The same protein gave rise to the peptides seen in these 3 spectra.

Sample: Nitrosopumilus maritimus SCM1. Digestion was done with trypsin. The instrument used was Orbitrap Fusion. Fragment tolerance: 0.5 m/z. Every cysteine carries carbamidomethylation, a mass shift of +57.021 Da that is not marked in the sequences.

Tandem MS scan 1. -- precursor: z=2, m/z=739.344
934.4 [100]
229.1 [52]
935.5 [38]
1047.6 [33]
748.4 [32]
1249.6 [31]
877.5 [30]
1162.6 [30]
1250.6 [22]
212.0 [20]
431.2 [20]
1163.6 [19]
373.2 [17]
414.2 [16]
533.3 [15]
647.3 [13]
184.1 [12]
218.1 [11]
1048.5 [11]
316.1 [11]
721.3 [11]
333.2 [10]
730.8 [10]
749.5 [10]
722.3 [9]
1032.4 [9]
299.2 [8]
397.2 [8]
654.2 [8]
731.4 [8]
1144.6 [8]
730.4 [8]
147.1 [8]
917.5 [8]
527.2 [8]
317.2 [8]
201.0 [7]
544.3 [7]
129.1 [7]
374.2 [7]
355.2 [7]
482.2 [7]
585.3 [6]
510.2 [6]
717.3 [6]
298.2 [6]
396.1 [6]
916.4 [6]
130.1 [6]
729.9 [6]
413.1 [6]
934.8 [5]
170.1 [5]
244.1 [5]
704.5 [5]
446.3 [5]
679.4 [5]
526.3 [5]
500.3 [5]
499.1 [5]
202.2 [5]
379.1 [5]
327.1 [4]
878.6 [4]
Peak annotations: y(1)-H2O 129.1; y(1) 147.1; b(2)-NH3 212.0; y(2) 218.1; b(2) 229.1; b(3)-H2O 298.2; b(3)-NH3 299.2; b(3) 316.1; y(3) 333.2; b(4)-H2O 413.1; b(4)-NH3 414.2; b(4) 431.2; y(4) 446.3; b(5)-H2O 526.3; b(5)-NH3 527.2; y(5) 533.3; b(5) 544.3; y(6) 647.3; y(7) 748.4; y(7) iso1 749.5; y(8) 877.5; y(8) iso1 878.6; y(9)-H2O 916.4; y(9) 934.4; b(10) 1032.4; y(10) 1047.6; y(10) iso1 1048.5; y(11)-H2O 1144.6; y(11) 1162.6; y(11) iso1 1163.6; y(12) 1249.6; y(12) iso1 1250.6
Proposed peptide: NNSDLGETNSLDAK (0.99)

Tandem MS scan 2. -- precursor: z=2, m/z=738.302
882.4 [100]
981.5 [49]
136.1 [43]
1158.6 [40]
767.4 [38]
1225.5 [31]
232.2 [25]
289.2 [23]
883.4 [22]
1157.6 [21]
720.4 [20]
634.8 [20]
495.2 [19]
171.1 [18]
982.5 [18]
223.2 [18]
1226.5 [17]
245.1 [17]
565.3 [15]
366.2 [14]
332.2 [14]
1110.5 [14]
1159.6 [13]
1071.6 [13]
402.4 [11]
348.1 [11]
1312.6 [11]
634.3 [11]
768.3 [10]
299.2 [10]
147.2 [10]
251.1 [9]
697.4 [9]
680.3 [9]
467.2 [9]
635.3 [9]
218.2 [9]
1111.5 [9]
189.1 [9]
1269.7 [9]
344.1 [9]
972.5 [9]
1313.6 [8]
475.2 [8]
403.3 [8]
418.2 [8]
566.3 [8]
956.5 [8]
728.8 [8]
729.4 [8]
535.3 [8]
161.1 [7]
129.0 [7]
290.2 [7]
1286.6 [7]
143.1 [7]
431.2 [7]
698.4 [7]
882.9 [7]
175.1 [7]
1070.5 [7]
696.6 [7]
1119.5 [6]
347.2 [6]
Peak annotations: y(1) 175.1; a(2) 223.2; y(2) 232.2; b(2) 251.1; y(3) 347.2; b(3)-H2O 348.1; b(3) 366.2; y(4) 418.2; a(4) 467.2; b(4) 495.2; y(5) 565.3; y(6) 680.3; parent-H2O^2+ 729.4; y(7) 767.4; y(7) iso1 768.3; y(8) 882.4; y(9) 981.5; y(9) iso1 982.5; y(10) 1110.5; y(11) 1225.5; y(12) 1312.6; y(12) iso1 1313.6
Proposed peptide: YSDEVDSDFADGR (0.99)

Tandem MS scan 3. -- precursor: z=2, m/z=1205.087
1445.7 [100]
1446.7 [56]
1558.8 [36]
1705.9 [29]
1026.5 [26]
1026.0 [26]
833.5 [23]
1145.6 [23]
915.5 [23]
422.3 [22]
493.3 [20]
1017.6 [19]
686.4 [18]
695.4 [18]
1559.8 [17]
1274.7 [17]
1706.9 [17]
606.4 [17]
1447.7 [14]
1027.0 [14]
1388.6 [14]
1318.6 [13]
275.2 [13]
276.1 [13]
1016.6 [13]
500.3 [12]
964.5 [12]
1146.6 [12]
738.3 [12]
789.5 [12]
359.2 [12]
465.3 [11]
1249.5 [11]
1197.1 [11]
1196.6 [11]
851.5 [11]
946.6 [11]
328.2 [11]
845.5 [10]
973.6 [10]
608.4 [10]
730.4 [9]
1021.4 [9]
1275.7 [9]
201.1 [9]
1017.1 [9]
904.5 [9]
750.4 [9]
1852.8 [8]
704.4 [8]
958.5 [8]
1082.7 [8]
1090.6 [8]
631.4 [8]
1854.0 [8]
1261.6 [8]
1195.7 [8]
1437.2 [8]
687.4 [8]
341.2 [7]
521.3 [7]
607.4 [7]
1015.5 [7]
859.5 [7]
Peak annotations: b(2) 201.1; y(3) 275.2; b(4)-H2O 341.2; b(4) 359.2; y(4) 422.3; y(5) 521.3; y(6) 608.4; b(7)-H2O 686.4; y(7) 695.4; b(7) 704.4; b(8)-H2O 833.5; b(8) 851.5; y(9) 915.5; b(9)-H2O 946.6; b(9) 964.5; y(10) 1016.6; y(19)-H2O^2+ 1017.1; b(10) 1021.4; y(19)^2+ 1026.0; y(11) 1145.6; y(11) iso1 1146.6; y(12) 1274.7; y(12) iso1 1275.7; y(13) 1388.6; y(14) 1445.7; y(14) iso1 1446.7; y(15) 1558.8; y(15) iso1 1559.8; y(16) 1705.9; y(16) iso1 1706.9; y(17) 1852.8; y(17) iso1 1854.0
Proposed peptide: ISGTPTFFIGNEETGYSSVFGAK (0.99)

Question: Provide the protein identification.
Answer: DSBA oxidoreductase (Nmar_1670, A9A1Q1).

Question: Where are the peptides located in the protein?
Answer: NNSDLGETNSLDAK (35-48), YSDEVDSDFADGR (184-196), ISGTPTFFIGNEETGYSSVFGAK (200-222).

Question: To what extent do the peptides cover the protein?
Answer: 50 of 240 residues covered (21%).